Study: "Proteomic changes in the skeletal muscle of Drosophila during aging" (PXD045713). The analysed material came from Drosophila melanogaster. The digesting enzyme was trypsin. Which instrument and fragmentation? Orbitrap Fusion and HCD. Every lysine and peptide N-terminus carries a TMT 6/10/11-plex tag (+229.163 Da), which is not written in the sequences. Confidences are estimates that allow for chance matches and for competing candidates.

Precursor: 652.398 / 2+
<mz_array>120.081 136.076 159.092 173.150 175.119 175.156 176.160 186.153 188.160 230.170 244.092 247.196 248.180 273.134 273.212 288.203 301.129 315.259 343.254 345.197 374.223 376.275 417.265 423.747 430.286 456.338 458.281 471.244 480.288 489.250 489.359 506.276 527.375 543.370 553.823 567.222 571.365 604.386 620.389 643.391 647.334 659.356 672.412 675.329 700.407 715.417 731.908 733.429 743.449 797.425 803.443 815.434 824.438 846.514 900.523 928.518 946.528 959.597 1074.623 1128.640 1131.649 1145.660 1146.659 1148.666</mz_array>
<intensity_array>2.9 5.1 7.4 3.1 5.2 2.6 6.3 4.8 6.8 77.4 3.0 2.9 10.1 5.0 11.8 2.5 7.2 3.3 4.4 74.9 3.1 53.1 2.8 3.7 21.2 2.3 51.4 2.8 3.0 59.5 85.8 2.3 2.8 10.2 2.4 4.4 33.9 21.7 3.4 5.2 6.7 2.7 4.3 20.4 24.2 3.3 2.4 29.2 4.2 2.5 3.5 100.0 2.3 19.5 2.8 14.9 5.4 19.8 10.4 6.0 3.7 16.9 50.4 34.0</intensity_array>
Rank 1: DLIEDIK
Confidence: 50%
Other candidates: DILEDIK, probability 50%
These differ only by I and L, which have the same mass.
Interpreted peaks for the first candidate: b5 (815.434), y2 (489.359), intact tag (230.170), b1 (345.197), y1 (376.275), b2 (458.281), b3 (571.365), y4 (733.429), b4 (700.407), y3 (604.386), a2 (430.286), y6 (959.597), y5 (846.514), b6 (928.518), a3 (543.370), parent-H2O++ (643.391), a4 (672.412), y4-H2O (715.417), a6 (900.523), LIED internal (471.244), b5-H2O (797.425)